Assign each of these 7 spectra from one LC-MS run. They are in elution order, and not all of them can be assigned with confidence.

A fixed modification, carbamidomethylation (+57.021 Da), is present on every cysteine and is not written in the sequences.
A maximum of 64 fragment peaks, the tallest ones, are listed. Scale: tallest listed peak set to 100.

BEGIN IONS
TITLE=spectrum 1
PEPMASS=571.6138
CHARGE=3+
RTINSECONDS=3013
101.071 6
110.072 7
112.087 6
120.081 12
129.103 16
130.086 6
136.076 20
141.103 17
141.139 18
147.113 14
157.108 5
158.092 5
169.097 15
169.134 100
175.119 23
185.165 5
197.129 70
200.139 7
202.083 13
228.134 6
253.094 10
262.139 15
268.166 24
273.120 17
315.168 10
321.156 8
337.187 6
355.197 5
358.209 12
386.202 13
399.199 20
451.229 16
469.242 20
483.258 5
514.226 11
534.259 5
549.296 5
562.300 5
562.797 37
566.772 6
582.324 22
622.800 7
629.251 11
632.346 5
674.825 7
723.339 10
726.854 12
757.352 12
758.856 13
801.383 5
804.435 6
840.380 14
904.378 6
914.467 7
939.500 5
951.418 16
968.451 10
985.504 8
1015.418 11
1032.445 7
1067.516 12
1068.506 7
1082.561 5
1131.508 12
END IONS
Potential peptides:
- [Delta:H(2)C(2)]-VAASNIVQM[Oxidation]KDDHDK 90%
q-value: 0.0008
Source protein: Proteasome subunit beta type-2 (PSMB2, P49721)
Protein positions: 20-34
Taxon: Homo sapiens
Stretches of unproven order: V1-A2
Peak labels: 147.113 = y1, 262.139 = y2, 399.199 = y3, 514.226 = y4, 629.251 = y5, 757.352 = y6, 904.378 = y7, 1032.445 = y8, 1131.508 = y9, 622.800 = y10(2+), 723.339 = y12(2+), 758.856 = y13(2+), 197.129 = b2, 268.166 = b3, 355.197 = b4, 469.242 = b5, 582.324 = b6, 129.103 = y1-H2O, 130.086 = y1-NH3, 840.380 = y7-CH4SO, 1015.418 = y8-NH3, 1067.516 = y9-CH4SO, 726.854 = y13-CH4SO(2+), 337.187 = b4-H2O, 451.229 = b5-H2O, 169.134 = a2, 200.139 = int. NI-CO, 202.083 = int. SN, 228.134 = int. NI, 253.094 = int. DH, 273.120 = int. ASN, 315.168 = int. SNI, 386.202 = int. ASNI, 101.071 = immonium Q, 110.072 = immonium H

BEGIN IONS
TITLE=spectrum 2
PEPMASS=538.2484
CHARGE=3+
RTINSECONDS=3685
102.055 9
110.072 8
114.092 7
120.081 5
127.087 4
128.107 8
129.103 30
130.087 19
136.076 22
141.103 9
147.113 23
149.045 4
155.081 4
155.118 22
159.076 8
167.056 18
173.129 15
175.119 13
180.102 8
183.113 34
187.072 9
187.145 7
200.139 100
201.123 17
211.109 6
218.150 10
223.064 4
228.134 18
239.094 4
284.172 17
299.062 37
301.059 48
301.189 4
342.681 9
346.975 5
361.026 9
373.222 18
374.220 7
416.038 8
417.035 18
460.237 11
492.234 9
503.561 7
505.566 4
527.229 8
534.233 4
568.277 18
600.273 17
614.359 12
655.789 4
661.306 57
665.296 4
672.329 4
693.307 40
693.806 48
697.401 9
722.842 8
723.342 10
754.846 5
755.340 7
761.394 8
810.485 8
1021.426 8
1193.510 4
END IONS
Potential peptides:
- NLGESEIRDAM[Dioxidation]M[Oxidation]AK 35%
Peak labels: 147.113 = y1, 218.150 = y2, 492.234 = y8(2+), 600.273 = y10(2+), 693.307 = y12(2+), 228.134 = b2, 129.103 = y1-H2O, 130.087 = y1-NH3, 201.123 = y2-NH3, 301.189 = y3-CH4SO, 460.237 = y8-CH4SO(2+), 568.277 = y10-CH4SO(2+), 655.789 = y11-H2O(2+), 661.306 = y12-CH4SO(2+), 211.109 = b2-NH3, 200.139 = a2, 102.055 = immonium E, 693.806 = y12(2+) 13C

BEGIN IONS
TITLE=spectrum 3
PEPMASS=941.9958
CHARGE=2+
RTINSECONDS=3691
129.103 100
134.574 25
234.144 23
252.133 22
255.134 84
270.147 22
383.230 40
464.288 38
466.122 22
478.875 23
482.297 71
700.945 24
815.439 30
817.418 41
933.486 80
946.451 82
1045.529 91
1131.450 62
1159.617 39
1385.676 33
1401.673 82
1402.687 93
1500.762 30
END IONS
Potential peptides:
- [Delta:H(2)C(2)]-IDKVNEIVETNRPDSK 40%
Peak labels: 234.144 = y2, 817.418 = y7, 946.451 = y8, 1045.529 = y9, 1401.673 = y12, 1500.762 = y13, 255.134 = b2, 383.230 = b3, 482.297 = b4, 129.103 = y1-H2O, 464.288 = b4-H2O, 933.486 = precursor-NH3(2+), 1402.687 = y12 13C

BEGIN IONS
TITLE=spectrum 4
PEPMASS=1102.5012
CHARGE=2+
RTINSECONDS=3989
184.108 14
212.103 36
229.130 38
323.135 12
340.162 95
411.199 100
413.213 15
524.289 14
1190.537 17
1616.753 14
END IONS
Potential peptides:
- [Delta:H(2)C(2)]-NAQAIEDM[Oxidation]VGYAQETQHEK 40%
Peak labels: 413.213 = y3, 1190.537 = y10, 212.103 = b2, 340.162 = b3, 411.199 = b4, 524.289 = b5, 323.135 = b3-NH3, 184.108 = a2

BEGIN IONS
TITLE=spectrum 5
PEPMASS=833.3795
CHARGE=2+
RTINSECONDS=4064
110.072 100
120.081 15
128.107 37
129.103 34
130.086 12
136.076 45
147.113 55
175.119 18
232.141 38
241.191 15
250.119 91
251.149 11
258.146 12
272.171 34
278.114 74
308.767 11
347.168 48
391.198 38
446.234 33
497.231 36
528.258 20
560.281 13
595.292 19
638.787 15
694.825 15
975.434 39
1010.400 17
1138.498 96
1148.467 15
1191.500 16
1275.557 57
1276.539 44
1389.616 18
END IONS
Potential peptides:
- NYLHYSLYDQAEK + a sodium ion in place of a proton (+21.982 Da) (site open) 90%
Source protein: 26S proteasome non-ATPase regulatory subunit 3 (PSMD3, O43242)
Protein positions: 257-269
Taxon: Homo sapiens
Peak labels: 147.113 = y1, 497.231 = y4, 975.434 = y8, 1138.498 = y9, 1275.557 = y10, 694.825 = y11(2+), 278.114 = b2, 391.198 = b3, 528.258 = b4, 129.103 = y1-H2O, 130.086 = y1-NH3, 250.119 = a2, 251.149 = int. LH, 110.072 = immonium H, 136.076 = immonium Y

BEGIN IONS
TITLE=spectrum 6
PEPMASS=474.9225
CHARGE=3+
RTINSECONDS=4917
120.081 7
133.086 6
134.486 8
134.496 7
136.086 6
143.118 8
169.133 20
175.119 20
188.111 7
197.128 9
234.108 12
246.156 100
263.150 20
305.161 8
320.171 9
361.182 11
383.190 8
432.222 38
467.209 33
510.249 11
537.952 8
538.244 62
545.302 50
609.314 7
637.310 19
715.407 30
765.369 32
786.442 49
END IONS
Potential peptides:
- [Delta:H(2)C(2)]-HVGM[Oxidation]AVAGLLADAR 85%
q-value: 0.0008
Source protein: Proteasome subunit alpha type-3 (PSMA3, P25788)
Protein positions: 73-86
Taxon: Homo sapiens
Stretches of unproven order: H1-V2
Peak labels: 175.119 = y1, 246.156 = y2, 361.182 = y3, 432.222 = y4, 545.302 = y5, 715.407 = y7, 786.442 = y8, 263.150 = b2, 320.171 = b3, 467.209 = b4, 234.108 = b4(2+), 538.244 = b5, 637.310 = b6, 765.369 = b8, 383.190 = b8(2+), 136.086 = a1, 510.249 = a5, 609.314 = a6

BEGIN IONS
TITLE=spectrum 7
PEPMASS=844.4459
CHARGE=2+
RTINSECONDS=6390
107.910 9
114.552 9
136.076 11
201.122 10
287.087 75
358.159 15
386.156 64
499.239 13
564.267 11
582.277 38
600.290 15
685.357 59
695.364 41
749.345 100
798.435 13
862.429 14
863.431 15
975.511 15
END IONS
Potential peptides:
- [Acetyl]-EDVLTLLLPVM[Oxidation]GDSK 90%
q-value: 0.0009
Source protein: 26S proteasome non-ATPase regulatory subunit 2 (PSMD2, Q13200)
Protein positions: 495-509
Taxon: Homo sapiens
Stretches of unproven order: E1-D2, P9-K15
Peak labels: 749.345 = y7, 862.429 = y8, 975.511 = y9, 287.087 = b2, 386.156 = b3, 499.239 = b4, 600.290 = b5, 798.435 = y8-CH4SO, 582.277 = b5-H2O, 695.364 = b6-H2O, 358.159 = a3, 863.431 = y8 13C

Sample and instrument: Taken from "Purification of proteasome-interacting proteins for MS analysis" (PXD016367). In terms of species, the sample is from Homo sapiens. Recorded for this sample: strain: HCT116; material: cells; genotype: PSMD6-EGFP-3xFLAG knock-in (homozygous); treatment: formaldehyde cross-linking 0.2%; extract: anti-FLAG pull-down, FLAG peptide elution. Digestion: trypsin. Spectra were recorded on Q Exactive using HCD fragmentation.